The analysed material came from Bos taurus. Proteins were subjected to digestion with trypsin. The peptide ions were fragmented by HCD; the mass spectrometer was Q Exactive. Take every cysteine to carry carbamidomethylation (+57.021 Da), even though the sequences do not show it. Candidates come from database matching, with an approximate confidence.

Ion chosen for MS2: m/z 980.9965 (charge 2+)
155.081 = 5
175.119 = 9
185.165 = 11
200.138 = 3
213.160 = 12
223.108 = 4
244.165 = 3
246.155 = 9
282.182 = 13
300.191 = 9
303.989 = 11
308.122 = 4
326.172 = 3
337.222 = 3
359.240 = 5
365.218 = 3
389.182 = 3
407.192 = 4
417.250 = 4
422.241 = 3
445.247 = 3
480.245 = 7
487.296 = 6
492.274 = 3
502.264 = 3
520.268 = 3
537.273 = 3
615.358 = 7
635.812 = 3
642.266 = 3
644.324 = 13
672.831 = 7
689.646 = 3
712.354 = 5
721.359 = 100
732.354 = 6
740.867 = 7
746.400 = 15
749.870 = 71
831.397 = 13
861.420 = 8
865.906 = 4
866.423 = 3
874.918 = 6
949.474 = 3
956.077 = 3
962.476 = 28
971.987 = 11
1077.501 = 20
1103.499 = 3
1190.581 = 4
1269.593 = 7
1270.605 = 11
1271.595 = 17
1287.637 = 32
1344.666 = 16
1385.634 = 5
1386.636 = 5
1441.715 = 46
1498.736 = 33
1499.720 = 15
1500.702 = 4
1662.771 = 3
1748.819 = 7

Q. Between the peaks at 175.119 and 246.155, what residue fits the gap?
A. Spacing 71.036 -> alanine (A), residue mass 71.037.

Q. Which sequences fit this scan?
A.
1) VLSYGPGPLDTDMQQLAR (confidence 99%)

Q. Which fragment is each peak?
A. GP internal = 155.081, y1 = 175.119, a2 = 185.165, b2 = 213.160, y2 = 246.155, b3-H2O = 282.182, b3 = 300.191, SYG internal = 308.122, PLD internal = 326.172, y3 = 359.240, PGPL internal = 365.218, b4-H2O = 445.247, PGPLD internal = 480.245, y4 = 487.296, b5-H2O = 502.264, b5 = 520.268, y5 = 615.358, y11-NH3++ = 635.812, y11++ = 644.324, y12++ = 672.831, y13-H2O++ = 712.354, y13++ = 721.359, y14-H2O++ = 740.867, y6 = 746.400, y14++ = 749.870, y15++ = 831.397, y7 = 861.420, y16-H2O++ = 865.906, y16++ = 874.918, y8 = 962.476, parent-H2O++ = 971.987, y9 = 1077.501, y10 = 1190.581, y11-NH3 = 1270.605, y11 = 1287.637, y12 = 1344.666, y13 = 1441.715, y14 = 1498.736, y16 = 1748.819

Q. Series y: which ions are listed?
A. y1, y2, y3, y4, y5, y6, y7, y8, y9, y10, y11, y12, y13, y14, y15 and y16.

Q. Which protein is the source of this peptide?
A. Sepiapterin reductase (SPR, Q17QK8), residues 199 to 216.

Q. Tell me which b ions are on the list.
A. b2, b3 and b5.

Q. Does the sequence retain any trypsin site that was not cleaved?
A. None present.